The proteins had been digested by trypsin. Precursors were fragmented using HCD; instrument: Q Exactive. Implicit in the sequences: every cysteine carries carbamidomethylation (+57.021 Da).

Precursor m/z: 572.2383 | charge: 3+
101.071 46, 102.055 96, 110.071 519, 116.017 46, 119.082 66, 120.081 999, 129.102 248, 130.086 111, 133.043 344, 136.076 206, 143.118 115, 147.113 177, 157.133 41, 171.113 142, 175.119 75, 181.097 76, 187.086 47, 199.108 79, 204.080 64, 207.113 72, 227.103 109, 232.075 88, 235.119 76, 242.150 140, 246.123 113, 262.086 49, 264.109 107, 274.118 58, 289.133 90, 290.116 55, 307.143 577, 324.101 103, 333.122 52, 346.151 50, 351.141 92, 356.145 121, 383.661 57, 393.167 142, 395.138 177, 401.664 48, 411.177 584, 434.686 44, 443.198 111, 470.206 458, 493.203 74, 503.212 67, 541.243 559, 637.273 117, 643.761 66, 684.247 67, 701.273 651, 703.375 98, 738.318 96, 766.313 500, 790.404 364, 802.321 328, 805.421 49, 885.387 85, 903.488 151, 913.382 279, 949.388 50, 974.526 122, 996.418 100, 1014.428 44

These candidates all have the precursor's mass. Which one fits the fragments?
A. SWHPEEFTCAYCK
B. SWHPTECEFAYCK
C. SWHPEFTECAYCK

A
Matched b and y fragment ions: 16 for A, 7 for B and 12 for C.

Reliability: 0.99
Assigned peaks: 120.081 imm F, 701.273 y5, 411.177 b3, 307.143 y2, 541.243 y4, 110.071 imm H, 766.313 b6, 470.206 y3, 133.043 imm C(cam), 802.321 y6, 913.382 b7, 129.102 y1-H2O, 136.076 imm Y, 147.113 y1, 395.138 int CAY, 393.167 b3-H2O, 356.145 int PEE, 637.273 b5, 246.123 a2, 130.086 y1-NH3, 227.103 int PE, 324.101 int YC, 996.418 b8-H2O, 102.055 imm E, 738.318 a6, 351.141 y5++, 289.133 y2-H2O, 232.075 int CA, 885.387 a7, 199.108 int PE-CO, 235.119 int HP, 493.203 int HPEE, 503.212 int PEEF, 684.247 y5-NH3, 643.761 y10-H2O++, 204.080 int CA-CO, 274.118 b2, 383.661 b6++, 290.116 y2-NH3, 333.122 int TCA, 949.388 y7, 262.086 int TC, 401.664 y6++, 1014.428 b8